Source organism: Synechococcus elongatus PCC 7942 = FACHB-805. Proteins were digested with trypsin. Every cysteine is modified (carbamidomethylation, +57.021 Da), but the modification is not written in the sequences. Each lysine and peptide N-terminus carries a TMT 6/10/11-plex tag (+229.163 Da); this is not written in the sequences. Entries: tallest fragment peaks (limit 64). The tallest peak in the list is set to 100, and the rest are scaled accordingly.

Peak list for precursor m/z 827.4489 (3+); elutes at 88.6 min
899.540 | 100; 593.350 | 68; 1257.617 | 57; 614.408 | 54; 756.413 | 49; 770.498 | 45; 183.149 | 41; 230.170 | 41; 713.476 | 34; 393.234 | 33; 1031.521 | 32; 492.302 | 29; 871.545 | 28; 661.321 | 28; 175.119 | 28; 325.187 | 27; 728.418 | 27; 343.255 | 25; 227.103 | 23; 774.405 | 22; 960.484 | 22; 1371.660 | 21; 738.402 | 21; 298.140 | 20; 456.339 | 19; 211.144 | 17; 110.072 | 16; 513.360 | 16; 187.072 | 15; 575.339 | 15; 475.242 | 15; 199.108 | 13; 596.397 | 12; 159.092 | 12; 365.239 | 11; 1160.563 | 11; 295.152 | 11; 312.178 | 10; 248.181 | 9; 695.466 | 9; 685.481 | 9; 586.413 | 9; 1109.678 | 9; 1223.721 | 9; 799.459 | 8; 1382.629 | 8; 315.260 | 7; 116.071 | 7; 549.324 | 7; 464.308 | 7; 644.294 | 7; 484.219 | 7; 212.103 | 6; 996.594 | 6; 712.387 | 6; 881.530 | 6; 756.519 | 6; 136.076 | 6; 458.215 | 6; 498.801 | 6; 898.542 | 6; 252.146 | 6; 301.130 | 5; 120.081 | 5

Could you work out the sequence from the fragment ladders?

Precursor (3+) at m/z 827.4489: neutral mass 2479.325 Da.

y ions: C-terminus first, starting mass water plus a proton (19.018):
y1 175.119: +156.101 = R
y2 312.178: +137.059 = H
y3 475.242: +163.064 = Y
y4 661.321: +186.079 = W
y5 774.405: +113.084 = L/I
y6 960.484: +186.079 = W
y7 1031.521: +71.037 = A
y8 1160.563: +129.042 = E
y9 1257.617: +97.054 = P
y10 1371.660: +114.043 = N
Step from the final y ion to the whole peptide (MH+): 1108.67 = a gap (residues unknown)

b series, N-terminal end first, starting from the mass of a proton (1.007):
b1 343.255: +342.248 = L/I with the terminal +229.16
b2 456.339: +113.084 = L/I
b3 513.360: +57.021 = G
b4 614.408: +101.048 = T
b5 713.476: +99.068 = V
b6 770.498: +57.022 = G
b7 899.540: +129.042 = E
b8 996.594: +97.054 = P
b9 1109.678: +113.084 = L/I
b10 1223.721: +114.043 = N

For the matched peptide, LLGTVGEPINPEAWIWYHR, the calculated mass is 2479.322 Da. Note that the steps do not separate L from I.

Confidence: 0.99
Fragment annotation: immonium H at 110.072 | immonium Y at 136.076 | immonium W at 159.092 | y1 at 175.119 | internal-PI-CO at 183.149 | internal-GE at 187.072 | internal-EP-CO at 199.108 | internal-PI at 211.144 | internal-NP at 212.103 | internal-EP at 227.103 | cleaved tag at 230.170 | y2-NH3 at 295.152 | internal-PEA at 298.140 | internal-YH at 301.130 | y2 at 312.178 | a1 at 315.260 | internal-PIN at 325.187 | b1 at 343.255 | b2 at 456.339 | y3-NH3 at 458.215 | y3 at 475.242 | internal-PEAW at 484.219 | b3 at 513.360 | a4 at 586.413 | b4-H2O at 596.397 | b4 at 614.408 | y4-NH3 at 644.294 | y4 at 661.321 | a5 at 685.481 | b5-H2O at 695.466 | b5 at 713.476 | b6 at 770.498 | y5 at 774.405 | a7 at 871.545 | b7-H2O at 881.530 | b7 at 899.540 | y6 at 960.484 | b8 at 996.594 | y7 at 1031.521 | b9 at 1109.678 | y8 at 1160.563 | b10 at 1223.721 | y9 at 1257.617 | y10 at 1371.660